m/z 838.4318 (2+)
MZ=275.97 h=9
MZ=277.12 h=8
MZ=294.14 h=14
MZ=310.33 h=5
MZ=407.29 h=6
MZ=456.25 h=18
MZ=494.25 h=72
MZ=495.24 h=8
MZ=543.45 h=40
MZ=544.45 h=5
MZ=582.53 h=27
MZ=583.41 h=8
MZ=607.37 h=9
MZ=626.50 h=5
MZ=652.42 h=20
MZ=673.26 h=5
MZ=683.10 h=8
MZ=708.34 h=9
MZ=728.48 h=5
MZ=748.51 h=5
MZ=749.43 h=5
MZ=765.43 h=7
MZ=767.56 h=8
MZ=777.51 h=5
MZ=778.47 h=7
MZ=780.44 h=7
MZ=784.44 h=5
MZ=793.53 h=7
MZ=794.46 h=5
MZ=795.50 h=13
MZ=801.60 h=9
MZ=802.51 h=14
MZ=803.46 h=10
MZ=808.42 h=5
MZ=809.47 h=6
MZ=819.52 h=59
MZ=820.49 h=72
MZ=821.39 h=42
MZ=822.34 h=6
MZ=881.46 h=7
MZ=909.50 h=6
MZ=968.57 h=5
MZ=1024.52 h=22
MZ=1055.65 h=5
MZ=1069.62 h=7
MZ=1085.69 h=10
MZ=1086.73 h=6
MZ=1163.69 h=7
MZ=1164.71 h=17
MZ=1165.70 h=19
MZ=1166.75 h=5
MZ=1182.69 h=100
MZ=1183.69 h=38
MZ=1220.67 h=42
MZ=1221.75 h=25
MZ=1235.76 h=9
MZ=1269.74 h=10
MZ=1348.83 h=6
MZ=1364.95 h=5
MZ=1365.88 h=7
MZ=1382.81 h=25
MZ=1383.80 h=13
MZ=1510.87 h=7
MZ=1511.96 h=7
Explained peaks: [(1182.69, "b_11+"), (494.25, "y_4+"), (1220.67, "y_11+"), (1183.69, "b_11+ iso1"), (1221.75, "y_11+ iso1"), (1382.81, "b_13+"), (1024.52, "y_9+"), (652.42, "b_6+"), (1165.70, "b_11-NH3+"), (456.25, "b_4+"), (1164.71, "b_11-H2O+"), (294.14, "y_2+"), (1383.80, "b_13+ iso1"), (795.50, "y_7+"), (1269.74, "b_12+"), (607.37, "y_5+"), (708.34, "y_6+"), (767.56, "b_7+"), (495.24, "y_4+ iso1"), (1510.87, "b_14+"), (1511.96, "b_14+ iso1"), (1365.88, "b_13-NH3+"), (881.46, "b_8+"), (778.47, "y_7-NH3+"), (1069.62, "b_10+"), (909.50, "y_8+"), (1348.83, "y_12+"), (407.29, "y_3+"), (749.43, "b_7-H2O+"), (777.51, "y_7-H2O+"), (968.57, "b_9+"), (310.33, "b_3-H2O+"), (1166.75, "b_11-NH3+ iso1")]
Putative peptide: LTLQPVDNSTISLQM[+15.9949] (prob. 0.99)
Chemical formula: C71H122N18O26S; Calculated monoisotopic mass: 1674.8498 Da; Precursor error: -0.5 ppm; Termini: one end was not made by the enzyme; Order not fixed by the main ion series: L1-L3, P5-V6

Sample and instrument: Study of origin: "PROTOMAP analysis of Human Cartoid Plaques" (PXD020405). Organism(s): Homo sapiens. Conditions of this sample: material: carotid atherosclerotic plaque tissue; clinical group: carotid atherosclerosis; method: SDS-PAGE in-gel tryptic digest, label-free LC-MS/MS; fraction: gel band 18. Enzyme used for proteolysis: trypsin. The data were collected using CID fragmentation. Fragment m/z values are accurate only to about 0.5.